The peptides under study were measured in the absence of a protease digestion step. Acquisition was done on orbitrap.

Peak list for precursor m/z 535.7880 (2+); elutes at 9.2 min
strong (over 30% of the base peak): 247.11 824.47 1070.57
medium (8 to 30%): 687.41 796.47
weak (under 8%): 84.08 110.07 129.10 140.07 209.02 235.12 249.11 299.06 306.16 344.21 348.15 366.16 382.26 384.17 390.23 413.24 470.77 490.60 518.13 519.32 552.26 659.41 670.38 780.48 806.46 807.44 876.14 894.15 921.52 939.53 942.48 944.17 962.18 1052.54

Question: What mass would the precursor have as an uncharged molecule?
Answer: Applying (m/z − 1.00728) × 2 yields 1069.561 Da.

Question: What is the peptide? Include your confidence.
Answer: KPRHPAHPM
ID confidence: 99%
Also possible: none

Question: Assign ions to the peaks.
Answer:
K-NH3 immonium 84.08
H immonium 110.07
internal HP 235.12
y2 247.11
internal HPA 306.16
b6²⁺ 344.21
y3-H2O 366.16
b3 382.26
y3 384.17
b4 519.32
y5 552.26
a6 659.41
b6-NH3 670.38
b6 687.41
a7 796.47
b7-H2O 806.46
b7-NH3 807.44
b7 824.47
b8 921.52
y8 942.48
p 1070.57